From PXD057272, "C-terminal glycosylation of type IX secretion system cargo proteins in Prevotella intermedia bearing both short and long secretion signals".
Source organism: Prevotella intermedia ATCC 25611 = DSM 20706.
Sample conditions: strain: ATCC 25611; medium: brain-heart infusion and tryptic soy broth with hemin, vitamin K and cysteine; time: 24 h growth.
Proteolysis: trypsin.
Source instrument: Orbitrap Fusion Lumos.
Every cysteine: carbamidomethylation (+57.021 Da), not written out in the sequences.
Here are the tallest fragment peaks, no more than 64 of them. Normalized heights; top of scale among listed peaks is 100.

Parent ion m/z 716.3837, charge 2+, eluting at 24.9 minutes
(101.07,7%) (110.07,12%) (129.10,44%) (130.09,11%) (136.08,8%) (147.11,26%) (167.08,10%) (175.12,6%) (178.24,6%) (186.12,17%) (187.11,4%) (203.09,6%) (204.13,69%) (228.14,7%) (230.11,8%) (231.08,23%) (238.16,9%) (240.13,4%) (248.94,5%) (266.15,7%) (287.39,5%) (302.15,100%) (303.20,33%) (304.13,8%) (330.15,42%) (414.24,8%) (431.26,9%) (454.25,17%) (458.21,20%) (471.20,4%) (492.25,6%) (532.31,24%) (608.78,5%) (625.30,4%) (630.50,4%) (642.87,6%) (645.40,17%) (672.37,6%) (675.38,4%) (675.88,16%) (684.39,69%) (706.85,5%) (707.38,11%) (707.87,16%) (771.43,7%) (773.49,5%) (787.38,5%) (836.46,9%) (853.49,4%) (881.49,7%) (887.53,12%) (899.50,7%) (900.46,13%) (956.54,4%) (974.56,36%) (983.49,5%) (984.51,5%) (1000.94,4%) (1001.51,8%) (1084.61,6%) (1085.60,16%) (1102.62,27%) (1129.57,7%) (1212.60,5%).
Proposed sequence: [+42.0106]-MGVQSNKITQVGK, 90%
PTMs: acetylation on the N-terminus; Mass error: -1.6 ppm; Bond coverage: 11 of 12; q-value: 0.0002; Measured neutral mass: 1430.753 Da; Residues whose order the peaks leave open: M1-G2
Fragment matches:
- a3, 302.15
- y2, 204.13
- y1-H2O, 129.10
- b3, 330.15
- y9, 974.56
- y3, 303.20
- y10, 1102.62
- y1, 147.11
- y5, 532.31
- b2, 231.08
- b4, 458.21
- y2-H2O, 186.12
- y6, 645.40
- y10-NH3, 1085.60
- prec-NH3^2, 707.87
- b8, 900.46
- y8, 887.53
- prec-H2O^2, 707.38
- y1-NH3, 130.09
- y4, 431.26
- y4-NH3, 414.24
- internal-TQ, 230.11
- b9, 1001.51
- b10, 1129.57
- internal-VQ, 228.14
- immonium Q, 101.07
- y10-H2O, 1084.61
- b9-H2O^2, 492.25
- a2, 203.09
- y7, 773.49
- b9-H2O, 983.49
- b7, 787.38
- y2-NH3, 187.11